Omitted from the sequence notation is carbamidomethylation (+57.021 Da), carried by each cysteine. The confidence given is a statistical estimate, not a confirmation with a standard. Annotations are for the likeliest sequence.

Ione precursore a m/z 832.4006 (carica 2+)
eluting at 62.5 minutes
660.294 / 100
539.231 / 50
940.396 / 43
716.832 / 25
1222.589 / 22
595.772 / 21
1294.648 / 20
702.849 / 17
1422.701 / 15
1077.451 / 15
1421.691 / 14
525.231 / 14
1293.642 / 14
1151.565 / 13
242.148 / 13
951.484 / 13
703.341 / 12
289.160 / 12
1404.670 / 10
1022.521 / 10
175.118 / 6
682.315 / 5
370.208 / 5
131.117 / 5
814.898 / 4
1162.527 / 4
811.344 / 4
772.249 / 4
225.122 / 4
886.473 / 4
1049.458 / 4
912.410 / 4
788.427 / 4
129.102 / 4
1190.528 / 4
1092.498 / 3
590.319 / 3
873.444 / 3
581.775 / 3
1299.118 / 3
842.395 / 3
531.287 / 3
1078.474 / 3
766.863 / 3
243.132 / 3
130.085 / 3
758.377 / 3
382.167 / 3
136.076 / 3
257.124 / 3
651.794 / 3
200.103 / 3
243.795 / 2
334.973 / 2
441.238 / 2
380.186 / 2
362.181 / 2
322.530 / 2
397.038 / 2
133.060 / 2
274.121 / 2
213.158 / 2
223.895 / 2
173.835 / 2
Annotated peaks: 133.06: y1+, 682.32: b6+, 811.34: b7+, 940.40: b8+, 1077.45: b9+, 539.23: b9++, 1190.53: b10+, 595.77: b10++, 660.29: b11++, 716.83: b12++, 1049.46: a9+, 213.16: LV internal, 225.12: IE-H2O internal, 243.13: IE internal
Peptide candidates:
* REPSPDEEHIELVN 99%
Formula: C70H110N20O27 | Calculated mass: 1662.7849 Da | Error: +1.0 ppm | Intensity explained: 47% | Backbone bonds with an ion: 8 of 13 | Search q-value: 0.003 | From protein: CYB561 (MEDL_63620, A0A8S3V1I4) | Position in protein: 270-283 | Protein's organism: Mytilus edulis | Precursor neutral mass: 1662.787 Da | Residues the ladder does not order: R1-D6

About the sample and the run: The analysed material came from Mytilus edulis. Recorded for this sample: material: digestive gland mitochondria; extract: phosphoprotein enrichment; treatment: hypoxia-reoxygenation (10 min anoxia, 15 min reoxygenation). Peptides were produced with trypsin as the protease. Measurements were performed with Q Exactive as the instrument.